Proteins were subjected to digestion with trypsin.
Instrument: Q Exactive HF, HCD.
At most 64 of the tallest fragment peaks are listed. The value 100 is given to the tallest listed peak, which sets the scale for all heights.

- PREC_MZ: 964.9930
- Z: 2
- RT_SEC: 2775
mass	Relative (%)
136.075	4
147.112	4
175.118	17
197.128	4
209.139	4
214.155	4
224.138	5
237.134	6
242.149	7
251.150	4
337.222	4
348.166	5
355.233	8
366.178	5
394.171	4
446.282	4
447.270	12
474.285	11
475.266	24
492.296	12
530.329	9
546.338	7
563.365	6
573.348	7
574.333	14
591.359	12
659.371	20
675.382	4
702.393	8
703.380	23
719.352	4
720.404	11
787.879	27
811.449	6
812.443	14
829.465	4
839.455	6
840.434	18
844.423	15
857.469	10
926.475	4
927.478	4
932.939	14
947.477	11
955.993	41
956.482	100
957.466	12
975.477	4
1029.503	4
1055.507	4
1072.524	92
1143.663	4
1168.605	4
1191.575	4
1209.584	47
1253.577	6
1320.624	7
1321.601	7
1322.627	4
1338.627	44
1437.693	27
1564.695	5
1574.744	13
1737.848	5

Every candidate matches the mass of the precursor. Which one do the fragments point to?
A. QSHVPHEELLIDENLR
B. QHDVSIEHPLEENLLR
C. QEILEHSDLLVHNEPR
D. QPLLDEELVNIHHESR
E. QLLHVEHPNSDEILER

E

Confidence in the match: 0.99
Fragment annotation:
y1 175.118
internal-HV-CO 209.139
a2 214.155
b2-H2O 224.138
internal-HV 237.134
b2 242.149
internal-LH 251.150
b3-H2O 337.222
internal-HVE-H2O 348.166
b3 355.233
internal-HVE 366.178
b4-H2O 474.285
b4-NH3 475.266
b4 492.296
y4 530.329
a5 563.365
b5-H2O 573.348
b5-NH3 574.333
b5 591.359
y5 659.371
b6-H2O 702.393
b6-NH3 703.380
y12^2 719.352
b6 720.404
y13^2 787.879
a7 829.465
b7-H2O 839.455
b7-NH3 840.434
y14^2 844.423
b7 857.469
prec-H2O^2 955.993
prec-NH3^2 956.482
y8-H2O 957.466
y8 975.477
y9-NH3 1055.507
y9 1072.524
y10-H2O 1191.575
y10 1209.584
y11-H2O 1320.624
y11-NH3 1321.601
y11 1338.627
y12 1437.693
y13 1574.744
b15-NH3 1737.848